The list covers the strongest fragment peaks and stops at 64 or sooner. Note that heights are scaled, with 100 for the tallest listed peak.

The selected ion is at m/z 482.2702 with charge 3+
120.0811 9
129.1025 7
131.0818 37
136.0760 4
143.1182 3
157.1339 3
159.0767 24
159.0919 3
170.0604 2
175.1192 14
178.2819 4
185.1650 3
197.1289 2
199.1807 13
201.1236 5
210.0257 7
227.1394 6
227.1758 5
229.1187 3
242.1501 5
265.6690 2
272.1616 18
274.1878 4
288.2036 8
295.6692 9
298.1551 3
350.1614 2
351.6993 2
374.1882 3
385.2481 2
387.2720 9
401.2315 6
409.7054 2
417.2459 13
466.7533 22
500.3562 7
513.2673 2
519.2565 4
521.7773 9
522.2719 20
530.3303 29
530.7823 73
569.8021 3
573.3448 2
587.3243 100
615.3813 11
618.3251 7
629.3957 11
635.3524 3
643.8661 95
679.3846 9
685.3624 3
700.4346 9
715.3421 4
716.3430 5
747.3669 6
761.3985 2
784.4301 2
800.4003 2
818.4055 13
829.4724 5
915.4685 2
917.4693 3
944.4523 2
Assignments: 175.1192 [y1 +R] | 573.3448 [y4 +ELR] | 351.6993 [y5++ +E] | 401.2315 [y6++ +V] | 466.7533 [y7++ +M] | 530.7823 [y8++ +Q] | 587.3243 [y9++ +L] | 643.8661 [y10++ +L] | 679.3846 [y11++ +A] | 159.0767 [b2 +SA] | 272.1616 [b3 +L] | 385.2481 [b4 +L] | 685.3624 [y5-NH3] | 784.4301 [y6-NH3] | 915.4685 [y7-NH3] | 521.7773 [y8-H2O++] | 522.2719 [y8-NH3++] | 635.3524 [y10-NH3++] | 131.0818 [a2] | 199.1807 [internal-LL-CO] | 201.1236 [internal-VE-CO] | 227.1758 [internal-LL] | 229.1187 [internal-VE] | 242.1501 [internal-LQ]
Interpretation: SALLQMVEELRR - 99%
Modified residues: none | Chemical formula: C61H109N19O19S | Calculated monoisotopic mass: 1443.7868 Da | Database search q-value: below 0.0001 | Protein: TBC1 domain family member 1 (Tbc1d1, Q60949) | Location: 1224-1235 | Taxon: Mus musculus | Order not fixed by the main ion series: E9-R11

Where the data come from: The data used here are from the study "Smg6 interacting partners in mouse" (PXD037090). The origin of the sample is Mus musculus. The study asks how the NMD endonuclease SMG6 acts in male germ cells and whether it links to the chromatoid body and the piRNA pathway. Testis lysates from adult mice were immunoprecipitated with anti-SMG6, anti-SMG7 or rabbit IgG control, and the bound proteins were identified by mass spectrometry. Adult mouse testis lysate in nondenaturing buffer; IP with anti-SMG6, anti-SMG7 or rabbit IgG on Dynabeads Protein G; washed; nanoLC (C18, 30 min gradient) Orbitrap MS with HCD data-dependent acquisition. Conditions of this sample: material: chromatoid body from testis; genotype: Smg6 germ-cell conditional knockout (Ngn3-Cre); extract: DDX4 immunoprecipitation (chromatoid body isolation). Protease used: trypsin. Spectra from LTQ Orbitrap Elite, fragmentation method HCD.